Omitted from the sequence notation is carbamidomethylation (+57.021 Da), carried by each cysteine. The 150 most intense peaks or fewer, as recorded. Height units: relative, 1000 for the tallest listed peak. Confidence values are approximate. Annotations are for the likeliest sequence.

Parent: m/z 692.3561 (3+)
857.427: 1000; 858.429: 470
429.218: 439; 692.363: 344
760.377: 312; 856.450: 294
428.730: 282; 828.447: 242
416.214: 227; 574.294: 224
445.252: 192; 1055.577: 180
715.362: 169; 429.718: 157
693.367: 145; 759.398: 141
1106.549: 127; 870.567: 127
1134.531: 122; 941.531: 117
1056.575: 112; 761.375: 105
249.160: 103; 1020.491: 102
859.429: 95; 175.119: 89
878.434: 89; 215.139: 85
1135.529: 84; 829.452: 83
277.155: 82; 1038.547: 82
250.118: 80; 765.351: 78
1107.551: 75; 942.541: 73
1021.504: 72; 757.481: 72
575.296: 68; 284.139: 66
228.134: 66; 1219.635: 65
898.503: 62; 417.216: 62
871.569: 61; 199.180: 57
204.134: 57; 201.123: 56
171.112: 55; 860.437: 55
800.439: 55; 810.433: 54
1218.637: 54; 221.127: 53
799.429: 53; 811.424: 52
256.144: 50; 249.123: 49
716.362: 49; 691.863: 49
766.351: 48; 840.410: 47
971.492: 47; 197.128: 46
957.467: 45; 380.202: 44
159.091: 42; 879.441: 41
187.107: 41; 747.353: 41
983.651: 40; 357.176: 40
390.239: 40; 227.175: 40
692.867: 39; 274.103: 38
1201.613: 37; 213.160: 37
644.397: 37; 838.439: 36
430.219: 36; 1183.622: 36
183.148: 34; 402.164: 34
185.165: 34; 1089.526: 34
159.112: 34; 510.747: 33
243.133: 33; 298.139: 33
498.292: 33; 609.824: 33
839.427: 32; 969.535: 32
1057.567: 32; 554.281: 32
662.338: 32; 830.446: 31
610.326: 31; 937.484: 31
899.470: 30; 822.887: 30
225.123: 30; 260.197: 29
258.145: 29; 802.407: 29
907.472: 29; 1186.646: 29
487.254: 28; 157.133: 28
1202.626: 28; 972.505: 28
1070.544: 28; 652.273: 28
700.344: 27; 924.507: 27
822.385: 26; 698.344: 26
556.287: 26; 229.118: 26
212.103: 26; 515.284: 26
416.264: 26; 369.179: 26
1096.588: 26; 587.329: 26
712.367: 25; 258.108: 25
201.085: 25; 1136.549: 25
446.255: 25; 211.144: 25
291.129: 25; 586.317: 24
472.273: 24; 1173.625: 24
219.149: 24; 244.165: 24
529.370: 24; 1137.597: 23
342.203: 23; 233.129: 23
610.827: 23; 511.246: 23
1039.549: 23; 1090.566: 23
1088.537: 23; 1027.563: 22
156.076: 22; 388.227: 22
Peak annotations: 159.091 [Imm-W], 175.119 [y_1], 197.128 [int TL-H2O], 199.180 [int LI-CO], 215.139 [int TL], 225.123 [int EL-H2O], 227.175 [int LI], 228.134 [int LN], 243.133 [int EL], 256.144 [int PW-CO], 258.145 [b_2], 284.139 [int PW], 357.176 [int LNE], 388.227 [y_3], 429.218 [y_7++], 429.718 [y_7++ M+1], 430.219 [y_7++ M+2], 445.252 [y_4], 446.255 [y_4 M+1], 472.273 [b_4], 510.747 [y_8++], 511.246 [y_8++ M+1], 556.287 [y_5-H2O], 574.294 [y_5], 575.296 [y_5 M+1], 586.317 [b_5], 609.824 [b_10++], 610.326 [b_10++ M+1], 610.827 [b_10++ M+2], 715.362 [b_6], 716.362 [b_6 M+1], 760.377 [y_6], 761.375 [y_6 M+1], 810.433 [b_7-H2O], 811.424 [b_7-NH3], 828.447 [b_7], 829.452 [b_7 M+1], 857.427 [y_7], 858.429 [y_7 M+1], 859.429 [y_7 M+2], 860.437 [y_7 M+3], 924.507 [b_8-NH3], 941.531 [b_8], 942.541 [b_8 M+1], 1020.491 [y_8], 1021.504 [y_8 M+1], 1038.547 [b_9-NH3], 1039.549 [b_9-NH3 M+1], 1055.577 [b_9], 1056.575 [b_9 M+1], 1134.531 [y_9], 1135.529 [y_9 M+1], 1201.613 [b_10-NH3], 1202.626 [b_10-NH3 M+1], 1218.637 [b_10]
Best match: KETLNELINYPWEGNVR
Reliability: very strong, 99%
Alternative assignments: nothing close
Modified residues: none; Calculated mass: 2074.0484 Da; Precursor error: -0.9 ppm; Matched intensity: 54%; Bond coverage: 13 of 16; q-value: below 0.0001; Protein's organism: Aquifex aeolicus; Order not fixed by the main ion series: K1-E2, T3-L4, N15-V16
Looks chimeric with: EGNHDVLILDLPPTGESIR/3 at m/z 692.37, with 652.273 [b_6], 759.398 [y_7], 765.351 [b_7], 856.450 [y_8], 878.434 [b_8], 969.535 [y_9], 1106.549 [b_10], 1219.635 [b_11]

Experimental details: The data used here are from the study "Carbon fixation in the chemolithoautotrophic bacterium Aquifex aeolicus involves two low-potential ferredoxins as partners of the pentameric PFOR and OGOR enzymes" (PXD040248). In terms of species, the sample is from Aquifex aeolicus. Recorded for this sample: strain: VF5; material: cells; medium: SME mineral medium with thiosulfate under H2/CO2; time: late exponential phase; extract: total protein extract (5% SDS), S-Trap digestion. Cleaved with trypsin. Mass spectrometer: Q Exactive. Fragmentation method: HCD.